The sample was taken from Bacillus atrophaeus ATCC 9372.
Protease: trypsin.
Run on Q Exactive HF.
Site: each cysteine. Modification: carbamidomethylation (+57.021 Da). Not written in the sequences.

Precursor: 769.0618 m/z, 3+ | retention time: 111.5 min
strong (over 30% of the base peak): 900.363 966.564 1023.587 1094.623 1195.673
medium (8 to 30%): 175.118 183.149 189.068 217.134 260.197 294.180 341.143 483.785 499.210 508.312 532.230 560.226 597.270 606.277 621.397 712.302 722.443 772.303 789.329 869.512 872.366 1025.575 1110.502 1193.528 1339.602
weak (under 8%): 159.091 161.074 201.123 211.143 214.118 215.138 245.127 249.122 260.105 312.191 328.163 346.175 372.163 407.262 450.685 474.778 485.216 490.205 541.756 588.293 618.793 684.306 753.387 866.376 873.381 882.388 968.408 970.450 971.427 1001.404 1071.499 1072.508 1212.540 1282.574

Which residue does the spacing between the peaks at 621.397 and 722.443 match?
Gap 101.046: threonine (T), residue mass 101.048.

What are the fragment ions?
161.074 a2; 183.149 internal PL-CO; 189.068 b2; 211.143 internal PL; 215.138 internal LT; 217.134 internal PF-CO; 245.127 internal PF; 249.122 internal FT; 260.105 b3; 260.197 y2; 294.180 internal PLT-H2O; 312.191 internal PLT; 328.163 internal PFT-H2O; 341.143 internal PDQ; 346.175 internal PFT; 372.163 internal AYH; 407.262 y3; 450.685 b8++; 474.778 y8-H2O++; 483.785 y8++; 490.205 b9-H2O++; 499.210 b9++; 508.312 y4; 532.230 a5; 560.226 b5; 597.270 b11-H2O++; 606.277 b11++; 621.397 y5; 722.443 y6; 772.303 b7; 869.512 y7; 872.366 a8; 900.363 b8; 966.564 y8; 1023.587 y9; 1094.623 y10; 1110.502 b10; 1193.528 b11-H2O; 1195.673 y11; 1282.574 b12; 1339.602 b13

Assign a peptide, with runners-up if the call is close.
GMAYHPDQPLTAGPFTITFLK (99%)

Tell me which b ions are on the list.
b2, b3, b5, b7, b8, b9, b10, b11, b12 and b13.

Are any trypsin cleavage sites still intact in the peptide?
No missed sites.

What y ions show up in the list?
y2, y3, y4, y5, y6, y7, y8, y9, y10 and y11.